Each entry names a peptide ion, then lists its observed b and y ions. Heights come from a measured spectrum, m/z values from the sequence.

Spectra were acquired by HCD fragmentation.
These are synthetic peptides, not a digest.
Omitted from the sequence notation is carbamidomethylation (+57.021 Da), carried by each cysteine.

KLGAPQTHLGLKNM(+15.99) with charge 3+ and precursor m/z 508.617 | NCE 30
```
166.053  18 <y1>
242.186  20 <b2>
261.141  5 <y4++>
280.096  23 <y2>
370.245  5 <b4>
408.191  12 <y3>
414.723  12 <y7++>
417.235  20 <b8++>
473.777  10 <b9++>
502.288  8 <b10++>
521.275  10 <y4>
558.830  5 <b11++>
577.803  88 <y10++>
578.297  100 <y5>
595.356  5 <b6>
613.322  12 <y11++>
622.877  5 <b12++>
641.832  80 <y12++>
679.899  8 <b13++>
691.381  20 <y6>
696.404  10 <b7>
698.374  63 <y13++>
828.440  10 <y7>
833.463  5 <b8>
929.487  8 <y8>
1116.652  3 <b11>
1154.599  3 <y10>
```

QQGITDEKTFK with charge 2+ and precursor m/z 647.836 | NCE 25
```
147.113  21 <y1>
257.124  35 <b2>
294.181  15 <y2>
314.146  4 <b3>
395.229  12 <y3>
427.230  4 <b4>
434.724  5 <y7++>
491.266  11 <y8++>
519.777  20 <y9++>
523.324  13 <y4>
574.783  7 <b10++>
583.806  6 <y10++>
652.366  27 <y5>
767.393  24 <y6>
868.441  100 <y7>
981.525  5 <y8>
1038.547  85 <y9>
1148.558  5 <b10>
```

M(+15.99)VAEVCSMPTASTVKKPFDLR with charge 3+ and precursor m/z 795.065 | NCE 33
```
175.119  35 <y1>
247.111  45 <b2>
288.203  100 <y2>
318.148  45 <b3>
447.191  12 <b4>
647.351  57 <y5>
730.417  41 <y13++>
775.446  24 <y6>
839.453  8 <y15++>
903.541  16 <y7>
919.469  10 <y16++>
969.003  8 <y17++>
1002.609  14 <y8>
1069.043  6 <y19++>
1103.657  12 <y9>
1190.689  18 <y10>
1261.726  8 <y11>
1362.774  10 <y12>
1459.827  53 <y13>
```

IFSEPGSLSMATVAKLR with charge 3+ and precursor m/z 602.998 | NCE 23
```
261.160  21 <b2>
348.192  4 <b3>
477.234  4 <b4>
617.353  2 <y12++>
665.879  79 <y13++>
687.451  2 <y6>
730.401  7 <y14++>
758.488  1 <y7>
773.917  100 <y15++>
847.451  22 <y16++>
976.561  2 <y9>
```

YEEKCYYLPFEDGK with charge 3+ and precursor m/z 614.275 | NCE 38
```
147.113  9 <y1>
204.134  45 <y2>
293.113  23 <b2>
319.161  38 <y3>
346.666  17 <y6++>
355.644  1 <b5++>
403.208  3 <y7++>
422.156  8 <b3>
437.176  3 <b6++>
448.204  32 <y4>
550.251  6 <b4>
595.272  39 <y5>
692.325  100 <y6>
710.281  14 <b5>
805.409  8 <y7>
873.345  17 <b6>
968.472  2 <y8>
1036.408  6 <b7>
```

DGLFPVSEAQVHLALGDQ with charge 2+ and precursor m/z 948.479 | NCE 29
```
147.076  10 <y1>
173.056  3 <b2>
262.103  5 <y2>
286.140  100 <b3>
319.125  8 <y3>
432.209  10 <y4>
433.208  13 <b4>
503.246  6 <y5>
530.261  5 <b5>
616.330  3 <y6>
629.329  3 <b6>
716.361  1 <b7>
732.378  47 <y14++>
732.878  21 <b14++>
753.389  16 <y7>
805.912  19 <y15++>
852.457  6 <y8>
980.516  5 <y9>
1051.553  10 <y10>
1143.568  1 <b11>
1180.596  7 <y11>
1267.628  27 <y12>
1280.627  1 <b12>
1366.696  7 <y13>
1393.711  2 <b13>
1463.749  67 <y14>
1464.748  30 <b14>
1577.832  3 <b15>
1610.817  3 <y15>
```

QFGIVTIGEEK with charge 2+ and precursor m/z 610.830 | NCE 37
```
147.113  27 <y1>
276.155  45 <y2>
333.156  21 <b3>
405.198  11 <y3>
446.240  2 <b4>
462.219  100 <y4>
575.304  50 <y5>
676.351  74 <y6>
775.420  62 <y7>
888.504  5 <y8>
945.525  28 <y9>
1092.594  3 <y10>
```